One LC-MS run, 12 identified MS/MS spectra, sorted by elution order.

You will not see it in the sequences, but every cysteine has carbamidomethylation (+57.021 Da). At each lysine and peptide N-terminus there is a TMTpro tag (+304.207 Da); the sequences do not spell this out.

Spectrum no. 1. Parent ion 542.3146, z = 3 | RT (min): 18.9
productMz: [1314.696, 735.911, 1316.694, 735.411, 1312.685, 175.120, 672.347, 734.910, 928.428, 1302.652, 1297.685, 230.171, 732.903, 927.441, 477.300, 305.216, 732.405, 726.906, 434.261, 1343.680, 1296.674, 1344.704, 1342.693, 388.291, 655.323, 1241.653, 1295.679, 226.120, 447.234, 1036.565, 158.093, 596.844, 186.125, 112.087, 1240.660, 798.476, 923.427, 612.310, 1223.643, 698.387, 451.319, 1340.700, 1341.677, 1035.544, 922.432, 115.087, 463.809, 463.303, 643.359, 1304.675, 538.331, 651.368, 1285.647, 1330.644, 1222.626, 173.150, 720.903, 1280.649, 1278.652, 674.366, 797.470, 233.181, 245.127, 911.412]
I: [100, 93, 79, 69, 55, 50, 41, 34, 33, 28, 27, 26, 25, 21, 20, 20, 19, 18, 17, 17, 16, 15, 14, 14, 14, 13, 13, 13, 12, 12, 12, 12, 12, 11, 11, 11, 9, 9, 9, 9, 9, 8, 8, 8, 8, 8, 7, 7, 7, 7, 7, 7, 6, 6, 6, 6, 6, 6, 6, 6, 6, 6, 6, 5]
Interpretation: ESKPQGGASR
Match confidence: 90%
Could also be: -
Modified residues: only the fixed ones; Formula: C56[13C]14H119N17[15N]4O22; Measured neutral mass: 1623.922 Da; Residues whose order the peaks leave open: S2-K3, P4-Q5, G6-S9
Peak annotations:
112.09,immonium R-NH3
158.09,y1-NH3
175.12,y1
245.13,y2-NH3
305.22,cleaved tag
434.26,b1
447.23,y5
477.30,b3²⁺
655.32,y7-NH3
672.35,y7

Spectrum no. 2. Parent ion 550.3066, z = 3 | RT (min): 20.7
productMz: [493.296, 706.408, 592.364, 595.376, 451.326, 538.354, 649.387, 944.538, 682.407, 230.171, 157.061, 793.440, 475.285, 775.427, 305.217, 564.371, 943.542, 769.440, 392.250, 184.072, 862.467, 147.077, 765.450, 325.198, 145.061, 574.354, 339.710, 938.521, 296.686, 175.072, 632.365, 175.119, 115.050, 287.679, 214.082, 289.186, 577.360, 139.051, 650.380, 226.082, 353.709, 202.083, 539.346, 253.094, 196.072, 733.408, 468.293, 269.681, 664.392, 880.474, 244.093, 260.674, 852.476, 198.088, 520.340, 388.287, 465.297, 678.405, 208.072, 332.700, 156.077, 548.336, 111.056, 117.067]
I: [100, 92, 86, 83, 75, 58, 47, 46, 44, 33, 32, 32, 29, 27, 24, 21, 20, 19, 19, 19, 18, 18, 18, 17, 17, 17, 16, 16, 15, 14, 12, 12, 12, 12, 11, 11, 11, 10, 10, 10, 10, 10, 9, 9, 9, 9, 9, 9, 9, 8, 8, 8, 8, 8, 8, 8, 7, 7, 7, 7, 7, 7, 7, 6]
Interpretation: STVGGSSSSGSK
Match confidence: 99%
Could also be: -
Modified residues: only the fixed ones; Formula: C55[13C]14H119N15[15N]4O26; Measured neutral mass: 1647.898 Da; Residues whose order the peaks leave open: none
Peak annotations:
115.05,int. GG
117.07,int. GS-CO
145.06,int. GS
147.08,int. SS-CO
157.06,int. SS-H2O
175.07,int. SS
184.07,int. GGS-H2O
202.08,int. GGS
260.67,y2-H2O²⁺
269.68,y2²⁺
289.19,y3-H2O²⁺
305.22,cleaved tag
332.70,y4-H2O²⁺
392.25,b1
451.33,y1
465.30,a2
475.29,b2-H2O
493.30,b2
520.34,y2-H2O
538.35,y2
564.37,a3
574.35,b3-H2O
577.36,y3-H2O
592.36,b3
595.38,y3
649.39,b4
664.39,y4-H2O
682.41,y4
706.41,b5
765.45,a6
769.44,y5
775.43,b6-H2O
793.44,b6
852.48,a7
862.47,b7-H2O
880.47,b7

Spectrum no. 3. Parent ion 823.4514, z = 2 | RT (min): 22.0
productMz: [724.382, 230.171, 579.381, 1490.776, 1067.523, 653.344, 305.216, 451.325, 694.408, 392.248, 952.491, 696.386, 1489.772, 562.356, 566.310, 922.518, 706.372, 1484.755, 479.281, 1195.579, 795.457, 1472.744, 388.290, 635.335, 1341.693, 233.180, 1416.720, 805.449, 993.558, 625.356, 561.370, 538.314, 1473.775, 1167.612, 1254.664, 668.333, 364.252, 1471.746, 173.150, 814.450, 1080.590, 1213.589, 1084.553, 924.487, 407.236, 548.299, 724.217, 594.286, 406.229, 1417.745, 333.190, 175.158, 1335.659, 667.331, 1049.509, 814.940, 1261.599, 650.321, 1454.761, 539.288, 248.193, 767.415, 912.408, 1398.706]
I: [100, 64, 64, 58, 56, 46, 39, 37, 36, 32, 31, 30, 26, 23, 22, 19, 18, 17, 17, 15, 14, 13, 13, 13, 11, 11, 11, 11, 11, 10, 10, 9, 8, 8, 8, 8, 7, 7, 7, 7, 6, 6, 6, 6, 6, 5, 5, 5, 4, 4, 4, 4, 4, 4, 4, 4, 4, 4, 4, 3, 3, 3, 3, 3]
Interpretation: SSSSAVEDQK
Match confidence: 99%
Could also be: -
Modified residues: only the fixed ones; Formula: C56[13C]14H118N14[15N]4O26; Measured neutral mass: 1644.888 Da; Residues whose order the peaks leave open: V6-E7
Peak annotations:
305.22,cleaved tag
364.25,a1
392.25,b1
451.33,y1
479.28,b2
538.31,a3
548.30,b3-H2O
561.37,y2-H2O
562.36,y2-NH3
566.31,b3
579.38,y2
635.34,b4-H2O
653.34,b4
694.41,y3
696.39,a5
706.37,b5-H2O
724.38,b5
814.45,precursor-H2O²⁺
814.94,precursor-NH3²⁺
922.52,y5
952.49,b7
993.56,y6
1049.51,b8-H2O
1067.52,b8
1080.59,y7
1167.61,y8
1195.58,b9
1254.66,y9

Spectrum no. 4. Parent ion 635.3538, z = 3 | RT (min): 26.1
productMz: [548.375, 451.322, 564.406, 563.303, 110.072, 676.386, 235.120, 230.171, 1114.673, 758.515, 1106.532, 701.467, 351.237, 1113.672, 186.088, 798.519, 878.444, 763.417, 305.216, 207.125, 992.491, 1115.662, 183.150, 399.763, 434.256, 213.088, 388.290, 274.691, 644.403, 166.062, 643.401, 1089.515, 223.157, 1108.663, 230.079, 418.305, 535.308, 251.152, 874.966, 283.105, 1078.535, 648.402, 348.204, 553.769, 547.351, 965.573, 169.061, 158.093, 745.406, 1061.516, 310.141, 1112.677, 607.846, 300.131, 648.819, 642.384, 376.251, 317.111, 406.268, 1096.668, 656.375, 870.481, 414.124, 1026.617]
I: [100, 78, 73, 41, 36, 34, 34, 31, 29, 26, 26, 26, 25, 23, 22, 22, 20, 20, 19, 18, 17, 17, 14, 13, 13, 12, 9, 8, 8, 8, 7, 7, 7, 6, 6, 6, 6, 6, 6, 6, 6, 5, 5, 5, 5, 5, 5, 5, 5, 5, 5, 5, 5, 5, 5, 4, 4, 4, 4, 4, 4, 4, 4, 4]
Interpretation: EEISDNNPHLK
Match confidence: 99%
Could also be: -
Modified residues: only the fixed ones; Formula: C70[13C]14H136N18[15N]4O27; Measured neutral mass: 1903.040 Da; Residues whose order the peaks leave open: none
Peak annotations:
110.07,immonium H
207.13,int. PH-CO
223.16,int. HL-CO
230.08,int. DN
235.12,int. PH
251.15,int. HL
305.22,cleaved tag
317.11,int. SDN
348.20,int. PHL
351.24,y3²⁺
399.76,y4²⁺
406.27,a1
434.26,b1
451.32,y1
535.31,a2
563.30,b2
564.41,y2
676.39,b3
701.47,y3
745.41,b4-H2O
763.42,b4
798.52,y4
878.44,b5
992.49,b6
1078.54,a7
1089.52,b7-NH3
1106.53,b7

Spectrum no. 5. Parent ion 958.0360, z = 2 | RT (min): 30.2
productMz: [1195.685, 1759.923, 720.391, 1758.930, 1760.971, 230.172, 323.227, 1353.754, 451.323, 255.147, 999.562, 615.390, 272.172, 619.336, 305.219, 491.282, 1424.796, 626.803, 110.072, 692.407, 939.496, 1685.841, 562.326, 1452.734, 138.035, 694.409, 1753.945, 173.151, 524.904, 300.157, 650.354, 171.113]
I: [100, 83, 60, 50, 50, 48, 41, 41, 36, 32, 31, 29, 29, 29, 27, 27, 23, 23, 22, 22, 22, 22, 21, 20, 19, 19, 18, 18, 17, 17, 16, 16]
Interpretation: GEAGTPVAAGTTAAAIPR
Match confidence: 90%
Could also be: -
Modified residues: only the fixed ones; Formula: C76[13C]7H140N22[15N]2O27; Measured neutral mass: 1914.057 Da; Residues whose order the peaks leave open: G1-E2, P6-V7, A8-I16, P17-R18
Peak annotations:
255.15,y2-NH3
272.17,y2
305.22,cleaved tag
491.28,b2
562.33,b3
619.34,b4
720.39,b5
999.56,y11
1195.69,y13
1353.75,y15
1424.80,y16

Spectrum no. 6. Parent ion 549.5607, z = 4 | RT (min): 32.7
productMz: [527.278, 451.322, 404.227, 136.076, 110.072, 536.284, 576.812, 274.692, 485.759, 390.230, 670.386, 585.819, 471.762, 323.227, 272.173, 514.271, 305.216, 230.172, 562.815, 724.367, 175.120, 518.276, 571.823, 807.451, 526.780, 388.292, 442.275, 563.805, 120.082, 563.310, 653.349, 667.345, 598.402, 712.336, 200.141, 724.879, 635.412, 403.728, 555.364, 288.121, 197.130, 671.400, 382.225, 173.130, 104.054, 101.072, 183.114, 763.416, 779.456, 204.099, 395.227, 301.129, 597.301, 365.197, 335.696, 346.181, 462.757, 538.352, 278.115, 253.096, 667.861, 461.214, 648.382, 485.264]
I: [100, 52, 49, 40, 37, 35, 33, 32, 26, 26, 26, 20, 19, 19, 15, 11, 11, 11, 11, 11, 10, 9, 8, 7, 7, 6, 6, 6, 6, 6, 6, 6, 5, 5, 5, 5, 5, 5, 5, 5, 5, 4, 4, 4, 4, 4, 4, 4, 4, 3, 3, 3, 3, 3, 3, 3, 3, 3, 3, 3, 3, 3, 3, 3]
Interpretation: HLDHYTVYNLSPK
Match confidence: 99%
Could also be: -
Modified residues: only the fixed ones; Formula: C89[13C]14H157N21[15N]4O27; Measured neutral mass: 2194.214 Da; Residues whose order the peaks leave open: none
Peak annotations:
110.07,immonium H
136.08,immonium Y
253.10,int. DH
274.69,y2²⁺
278.12,int. YN
301.13,int. HY
305.22,cleaved tag
335.70,b3²⁺
395.23,b4-H2O²⁺
404.23,b4²⁺
442.28,b1
451.32,y1
485.76,b5²⁺
527.28,b6-H2O²⁺
536.28,b6²⁺
555.36,b2
576.81,b7-H2O²⁺
585.82,b7²⁺
635.41,y3
667.35,b8²⁺
670.39,b3
724.37,b9²⁺
763.42,y10²⁺
779.46,a4
807.45,b4

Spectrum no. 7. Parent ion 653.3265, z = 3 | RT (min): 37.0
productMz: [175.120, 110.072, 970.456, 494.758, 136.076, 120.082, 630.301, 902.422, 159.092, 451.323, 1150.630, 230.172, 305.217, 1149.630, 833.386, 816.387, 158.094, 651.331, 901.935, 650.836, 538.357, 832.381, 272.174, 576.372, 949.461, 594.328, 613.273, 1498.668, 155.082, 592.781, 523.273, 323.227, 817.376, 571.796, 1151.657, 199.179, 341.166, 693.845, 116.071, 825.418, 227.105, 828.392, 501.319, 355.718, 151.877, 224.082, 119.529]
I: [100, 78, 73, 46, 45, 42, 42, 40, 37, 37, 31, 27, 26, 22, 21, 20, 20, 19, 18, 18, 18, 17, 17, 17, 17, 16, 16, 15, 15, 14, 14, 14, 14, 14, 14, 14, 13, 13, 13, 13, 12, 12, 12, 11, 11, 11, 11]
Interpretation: RGPEEDGPWGPWDR
Match confidence: 90%
Could also be: -
Modified residues: only the fixed ones; Formula: C81[13C]7H125N23[15N]2O26; Measured neutral mass: 1956.958 Da; Residues whose order the peaks leave open: R1-D6, G10-D13
Peak annotations:
158.09,y1-NH3
159.09,immonium W
175.12,y1
305.22,cleaved tag
341.17,int. GPW
494.76,b6²⁺
501.32,b2-NH3
523.27,b7²⁺
571.80,b8²⁺
613.27,y5-NH3
630.30,y5
816.39,y6
970.46,y8

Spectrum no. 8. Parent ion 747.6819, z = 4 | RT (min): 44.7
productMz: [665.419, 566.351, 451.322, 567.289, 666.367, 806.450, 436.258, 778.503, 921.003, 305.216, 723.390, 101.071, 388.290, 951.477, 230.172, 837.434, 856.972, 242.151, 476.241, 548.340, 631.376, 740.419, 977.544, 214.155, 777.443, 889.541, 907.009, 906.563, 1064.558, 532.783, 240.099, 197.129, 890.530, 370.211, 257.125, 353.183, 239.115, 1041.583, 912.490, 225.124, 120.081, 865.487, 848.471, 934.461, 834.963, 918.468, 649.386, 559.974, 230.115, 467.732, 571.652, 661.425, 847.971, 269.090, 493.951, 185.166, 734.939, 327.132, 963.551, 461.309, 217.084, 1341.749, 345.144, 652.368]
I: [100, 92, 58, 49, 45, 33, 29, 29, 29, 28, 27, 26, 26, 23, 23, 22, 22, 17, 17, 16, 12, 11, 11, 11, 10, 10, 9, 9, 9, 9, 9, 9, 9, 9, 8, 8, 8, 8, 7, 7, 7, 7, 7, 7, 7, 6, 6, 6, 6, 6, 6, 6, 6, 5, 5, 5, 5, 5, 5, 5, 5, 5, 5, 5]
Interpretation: MMVGNNLKDTQLQQIVDK
Match confidence: 99%
Could also be: -
Modified residues: only the fixed ones; Formula: C111[13C]21H226N28[15N]6O38S2; Measured neutral mass: 2986.698 Da; Residues whose order the peaks leave open: M2-V3, K8-D9
Peak annotations:
101.07,immonium Q
214.16,int. QL-CO
217.08,int. DT
230.12,int. TQ
242.15,int. QL
257.13,int. QQ
305.22,cleaved tag
327.13,int. DTQ-H2O
345.14,int. DTQ
370.21,int. QLQ
436.26,b1
451.32,y1
548.34,y2-H2O
566.35,y2
631.38,int. KDT-H2O
649.39,int. KDT
661.43,int. LKD
665.42,y3
666.37,b3
723.39,b4
740.42,b8-NH3²⁺
777.44,int. KDTQ
778.50,y4
806.45,b9²⁺
837.43,b5
847.97,b10-H2O²⁺
848.47,b10-H2O²⁺ M+1
856.97,b10²⁺
889.54,y5-NH3
906.56,y5
912.49,b11-NH3²⁺
921.00,b11²⁺
951.48,b6
977.54,b12²⁺
1041.58,b13²⁺
1064.56,b7

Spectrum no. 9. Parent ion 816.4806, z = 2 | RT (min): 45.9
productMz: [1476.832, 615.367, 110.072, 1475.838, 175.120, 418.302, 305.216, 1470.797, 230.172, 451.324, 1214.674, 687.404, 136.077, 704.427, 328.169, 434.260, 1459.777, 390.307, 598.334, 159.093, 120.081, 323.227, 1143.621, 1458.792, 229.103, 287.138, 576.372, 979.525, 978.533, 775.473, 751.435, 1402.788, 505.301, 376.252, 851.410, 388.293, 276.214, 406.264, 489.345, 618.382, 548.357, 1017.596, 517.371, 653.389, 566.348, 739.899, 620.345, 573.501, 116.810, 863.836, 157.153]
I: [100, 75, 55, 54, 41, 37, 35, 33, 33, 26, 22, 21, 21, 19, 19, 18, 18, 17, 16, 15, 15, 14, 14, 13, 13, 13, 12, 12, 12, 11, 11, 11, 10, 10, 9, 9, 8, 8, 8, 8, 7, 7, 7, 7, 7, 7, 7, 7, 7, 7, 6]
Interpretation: LASQALEPMVLR
Match confidence: 99%
Could also be: -
Modified residues: only the fixed ones; Formula: C66[13C]7H127N17[15N]2O20S; Measured neutral mass: 1630.947 Da; Residues whose order the peaks leave open: L6-E7, P8-L11
Peak annotations:
175.12,y1
287.14,int. ASQ
305.22,cleaved tag
328.17,int. PMV
390.31,a1
418.30,b1
489.35,b2
576.37,b3
598.33,y5-NH3
615.37,y5
687.40,b4-NH3
704.43,b4
775.47,b5
1017.60,b7
1143.62,y10
1214.67,y11

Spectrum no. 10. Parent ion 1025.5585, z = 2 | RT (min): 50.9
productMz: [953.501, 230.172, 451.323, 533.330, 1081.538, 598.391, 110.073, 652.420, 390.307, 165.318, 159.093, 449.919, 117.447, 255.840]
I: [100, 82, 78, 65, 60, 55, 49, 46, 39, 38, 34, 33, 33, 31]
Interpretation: IDFSADQIEEFK
Match confidence: 90%
Could also be: -
Modified residues: only the fixed ones; Formula: C81[13C]14H146N16[15N]4O29; Measured neutral mass: 2049.102 Da; Residues whose order the peaks leave open: I1-D2, F3-D6, I8-E10
Peak annotations:
390.31,a1
451.32,y1
533.33,b2
598.39,y2
953.50,b6
1081.54,b7

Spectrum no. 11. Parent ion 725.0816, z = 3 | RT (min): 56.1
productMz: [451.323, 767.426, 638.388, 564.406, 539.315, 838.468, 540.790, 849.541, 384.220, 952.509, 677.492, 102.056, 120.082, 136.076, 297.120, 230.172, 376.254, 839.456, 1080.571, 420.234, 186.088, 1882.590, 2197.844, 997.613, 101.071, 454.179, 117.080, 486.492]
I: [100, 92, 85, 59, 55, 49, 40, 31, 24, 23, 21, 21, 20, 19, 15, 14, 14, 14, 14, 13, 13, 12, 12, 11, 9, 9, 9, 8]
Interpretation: AYVEANQMLGDLIK
Match confidence: 99%
Could also be: -
Modified residues: only the fixed ones; Formula: C85[13C]14H163N19[15N]4O28S; Measured neutral mass: 2172.223 Da; Residues whose order the peaks leave open: M8-L9, G10-D11
Peak annotations:
101.07,immonium Q
102.06,immonium E
136.08,immonium Y
186.09,int. AN
376.25,b1
451.32,y1
539.32,b2
564.41,y2
638.39,b3
677.49,y3
767.43,b4
838.47,b5
849.54,y5
952.51,b6
1080.57,b7

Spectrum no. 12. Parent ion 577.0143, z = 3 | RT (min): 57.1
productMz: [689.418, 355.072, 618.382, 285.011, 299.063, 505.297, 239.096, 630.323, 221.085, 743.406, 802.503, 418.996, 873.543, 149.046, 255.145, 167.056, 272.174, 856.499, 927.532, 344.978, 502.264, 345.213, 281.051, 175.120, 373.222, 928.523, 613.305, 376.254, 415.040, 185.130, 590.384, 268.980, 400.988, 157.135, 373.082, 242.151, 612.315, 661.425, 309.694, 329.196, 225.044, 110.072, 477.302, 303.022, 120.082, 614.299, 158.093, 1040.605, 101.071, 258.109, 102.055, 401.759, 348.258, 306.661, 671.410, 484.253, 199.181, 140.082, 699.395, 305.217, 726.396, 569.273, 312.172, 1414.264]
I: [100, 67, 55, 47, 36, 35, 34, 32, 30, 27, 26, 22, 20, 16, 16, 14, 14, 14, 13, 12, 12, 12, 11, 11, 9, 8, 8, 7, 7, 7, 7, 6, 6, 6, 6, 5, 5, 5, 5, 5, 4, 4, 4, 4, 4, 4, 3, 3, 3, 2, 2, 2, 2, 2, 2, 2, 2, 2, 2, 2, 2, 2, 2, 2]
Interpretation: AELALALLQETPR
Match confidence: 99%
Could also be: -
Modified residues: only the fixed ones; Formula: C71[13C]7H134N18[15N]2O23; Measured neutral mass: 1728.021 Da; Residues whose order the peaks leave open: none
Peak annotations:
101.07,immonium Q
102.06,immonium E
157.14,int. LA-CO
158.09,y1-NH3
175.12,y1
185.13,int. LA
242.15,int. LQ
255.15,y2-NH3
258.11,int. QE
272.17,y2
305.22,cleaved tag
306.66,y5-H2O²⁺
348.26,a1
373.22,y3
376.25,b1
477.30,a2
484.25,y4-H2O
502.26,y4
505.30,b2
590.38,a3
612.32,y5-H2O
618.38,b3
630.32,y5
661.43,a4
671.41,b4-H2O
689.42,b4
743.41,y6
802.50,b5
856.50,y7
873.54,b6
927.53,y8

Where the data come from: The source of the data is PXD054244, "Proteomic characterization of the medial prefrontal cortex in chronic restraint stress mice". Sample source (organism): Mus musculus. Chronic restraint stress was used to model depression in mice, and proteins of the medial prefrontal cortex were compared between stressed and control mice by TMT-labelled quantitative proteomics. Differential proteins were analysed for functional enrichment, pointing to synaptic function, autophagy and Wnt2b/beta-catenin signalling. Recorded for this sample: material: medial prefrontal cortex. For digestion, trypsin was used. Note that the instrument was Orbitrap Fusion Lumos.